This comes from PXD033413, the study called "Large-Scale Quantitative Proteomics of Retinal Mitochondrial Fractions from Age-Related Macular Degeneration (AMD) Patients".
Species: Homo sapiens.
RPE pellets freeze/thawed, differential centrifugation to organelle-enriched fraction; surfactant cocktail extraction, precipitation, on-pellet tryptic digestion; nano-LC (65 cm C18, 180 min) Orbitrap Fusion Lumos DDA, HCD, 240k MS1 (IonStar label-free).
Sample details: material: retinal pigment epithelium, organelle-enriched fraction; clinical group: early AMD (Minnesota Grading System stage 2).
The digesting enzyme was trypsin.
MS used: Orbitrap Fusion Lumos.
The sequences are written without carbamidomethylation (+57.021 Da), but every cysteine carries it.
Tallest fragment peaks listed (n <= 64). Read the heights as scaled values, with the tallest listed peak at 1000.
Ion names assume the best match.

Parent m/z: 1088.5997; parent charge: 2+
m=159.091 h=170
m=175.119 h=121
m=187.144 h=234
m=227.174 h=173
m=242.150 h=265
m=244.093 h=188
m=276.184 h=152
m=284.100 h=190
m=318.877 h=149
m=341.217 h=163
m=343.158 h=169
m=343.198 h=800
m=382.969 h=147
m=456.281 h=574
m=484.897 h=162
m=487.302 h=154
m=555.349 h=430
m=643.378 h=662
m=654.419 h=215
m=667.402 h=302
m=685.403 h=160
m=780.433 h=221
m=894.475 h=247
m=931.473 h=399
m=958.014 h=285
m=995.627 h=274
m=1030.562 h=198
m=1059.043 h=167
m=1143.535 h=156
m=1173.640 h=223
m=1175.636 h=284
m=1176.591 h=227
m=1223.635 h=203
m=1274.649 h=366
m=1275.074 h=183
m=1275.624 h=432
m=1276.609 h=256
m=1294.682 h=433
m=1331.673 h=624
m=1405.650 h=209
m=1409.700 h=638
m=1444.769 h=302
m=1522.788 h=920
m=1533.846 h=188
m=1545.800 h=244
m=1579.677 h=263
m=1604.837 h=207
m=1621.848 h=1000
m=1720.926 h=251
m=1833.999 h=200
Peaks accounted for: 643.378: y6+ | 780.433: y7+ +H | 894.475: y8+ +N | 1223.635: y11+ +DTI | 1294.682: y12+ +A | 1409.700: y13+ +D | 1522.788: y14+ +L | 1621.848: y15+ +V | 1720.926: y16+ +V | 1833.999: y17+ +L | 343.198: b3+ +TLQ | 456.281: b4+ +L | 555.349: b5+ +V | 654.419: b6+ +V | 1533.846: b14+ | 1604.837: y15-NH3+ | 187.144: a2+ | 242.150: int. LQ | 341.217: int. QLV
Peptide call: TLQLVVLDADTINHPAQLSK
Conf.: confident
Modified residues: none
Precursor error: -2.3 ppm
Cleavages seen: 10 of 19
Protein's organism: Homo sapiens
Residues whose order the peaks leave open: T1-Q3, D10-I12, P15-K20